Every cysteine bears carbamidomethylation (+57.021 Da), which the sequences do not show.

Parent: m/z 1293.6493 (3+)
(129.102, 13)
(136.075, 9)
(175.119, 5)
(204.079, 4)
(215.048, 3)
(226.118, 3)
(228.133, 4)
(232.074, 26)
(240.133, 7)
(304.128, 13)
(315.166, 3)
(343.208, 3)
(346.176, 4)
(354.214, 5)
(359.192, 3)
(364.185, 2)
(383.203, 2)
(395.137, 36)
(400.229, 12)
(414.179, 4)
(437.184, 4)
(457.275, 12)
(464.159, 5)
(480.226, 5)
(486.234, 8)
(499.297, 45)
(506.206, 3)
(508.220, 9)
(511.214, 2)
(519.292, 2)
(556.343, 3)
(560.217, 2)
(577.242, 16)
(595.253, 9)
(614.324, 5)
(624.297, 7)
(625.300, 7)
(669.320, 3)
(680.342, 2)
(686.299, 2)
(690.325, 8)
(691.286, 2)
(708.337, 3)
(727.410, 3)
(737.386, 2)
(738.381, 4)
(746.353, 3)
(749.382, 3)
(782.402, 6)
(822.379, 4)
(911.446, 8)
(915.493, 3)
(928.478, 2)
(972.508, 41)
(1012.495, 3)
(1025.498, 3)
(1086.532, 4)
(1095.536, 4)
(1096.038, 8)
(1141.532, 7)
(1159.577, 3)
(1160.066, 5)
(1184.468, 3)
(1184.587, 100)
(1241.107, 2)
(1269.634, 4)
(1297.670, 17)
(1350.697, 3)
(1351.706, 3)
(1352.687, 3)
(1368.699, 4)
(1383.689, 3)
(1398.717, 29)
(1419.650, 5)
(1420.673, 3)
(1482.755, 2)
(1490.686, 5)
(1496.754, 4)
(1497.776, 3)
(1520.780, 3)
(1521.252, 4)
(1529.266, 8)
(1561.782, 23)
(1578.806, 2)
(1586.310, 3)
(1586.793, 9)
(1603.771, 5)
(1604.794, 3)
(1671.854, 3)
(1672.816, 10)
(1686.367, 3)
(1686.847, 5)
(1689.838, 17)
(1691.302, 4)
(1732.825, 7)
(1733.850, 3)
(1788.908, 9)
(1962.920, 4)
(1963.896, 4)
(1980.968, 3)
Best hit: ACYLSINPQKDEALETEKVQYTLPDGSTLDVGPAR
Probability: 0.99
Monoisotopic mass: 3877.9044 Da
Bonds covered: 25 of 34
Protein match: Beta-centractin (ACTR1B, P42025)
Protein's organism: Homo sapiens
Observed mass: 3877.926 Da
Interpreted peaks:
imm Y	136.08
y1+	175.12
a2+	204.08
internal-PQ	226.12
internal-IN	228.13
b2+	232.07
internal-SIN	315.17
y3+	343.21
internal-YLS-H2O	346.18
internal-PQK	354.21
internal-TEK	359.19
internal-YLS	364.19
y4-NH3+	383.20
b3+	395.14
y4+	400.23
internal-CYL	437.18
a4+	480.23
y5+	499.30
b4+	508.22
internal-KVQY	519.29
b5-H2O+	577.24
b5+	595.25
y6+	614.32
internal-PQKDEA	669.32
a6+	680.34
b6-H2O+	690.33
b6+	708.34
y7+	727.41
b7+	822.38
y9+	915.49
y10+	972.51
b19-H2O++	1086.53
b19++	1095.54
b19++ isotope	1096.04
b20++	1159.58
y12+	1184.59
b21++	1241.11
y13+	1297.67
y14+	1398.72
b12+	1419.65
b13+	1490.69
y28++	1529.27
y15+	1561.78
b14+	1603.77
y16-NH3+	1672.82
y16+	1689.84
b15+	1732.83
y17+	1788.91
b17+	1962.92

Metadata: This sample is of Homo sapiens origin. Sample details: clinical group: histologically normal; time: fetal; material: heart; extract: basic reversed-phase peptide fractionation; method: basic reversed-phase fractionation, LTQ Orbitrap Elite; fraction: 04. The sample was digested using trypsin. Acquired with HCD fragmentation.